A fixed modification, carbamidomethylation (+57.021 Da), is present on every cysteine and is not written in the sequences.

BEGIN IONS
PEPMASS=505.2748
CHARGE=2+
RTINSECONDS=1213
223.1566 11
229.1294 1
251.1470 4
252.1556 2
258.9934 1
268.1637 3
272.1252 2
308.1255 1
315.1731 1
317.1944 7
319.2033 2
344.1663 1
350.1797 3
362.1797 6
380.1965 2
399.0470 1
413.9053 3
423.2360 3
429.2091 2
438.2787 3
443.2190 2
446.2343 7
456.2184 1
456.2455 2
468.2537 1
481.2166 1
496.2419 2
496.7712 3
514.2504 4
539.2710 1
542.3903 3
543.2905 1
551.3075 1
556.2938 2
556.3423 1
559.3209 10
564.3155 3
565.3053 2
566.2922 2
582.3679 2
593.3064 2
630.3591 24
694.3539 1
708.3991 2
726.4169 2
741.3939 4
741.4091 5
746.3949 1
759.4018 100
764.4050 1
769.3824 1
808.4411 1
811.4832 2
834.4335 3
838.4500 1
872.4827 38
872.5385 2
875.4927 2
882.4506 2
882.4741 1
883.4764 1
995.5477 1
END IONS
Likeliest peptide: HIEAIEAAR
Confidence: 99%
Modified residues: none | Chemical formula: C43H72N14O14 | Monoisotopic mass: 1008.5352 Da | Bonds covered: 7 of 8 | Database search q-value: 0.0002 | Protein: Glutamyl-tRNA(Gln) amidotransferase subunit A (gatA, B8GZJ5) | Species: Caulobacter vibrioides | Residues whose order the peaks leave open: A8-R9
Identified fragments: 223.16 -> a2 | 229.13 -> y2-NH3 | 251.15 -> b2 | 272.13 -> int EAA | 317.19 -> y3 | 362.18 -> b3-H2O | 380.20 -> b3 | 429.21 -> y4-NH3 | 446.23 -> y4 | 496.77 -> precursor-NH3^2 | 559.32 -> y5 | 564.32 -> b5 | 630.36 -> y6 | 741.39 -> y7-H2O | 746.39 -> b7-H2O | 759.40 -> y7 | 764.41 -> b7 | 872.48 -> y8

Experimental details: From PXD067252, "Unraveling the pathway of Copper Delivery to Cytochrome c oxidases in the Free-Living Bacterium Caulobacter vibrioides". The sample originates from Caulobacter vibrioides NA1000. Enzyme: trypsin. The peptides were measured on timsTOF Pro.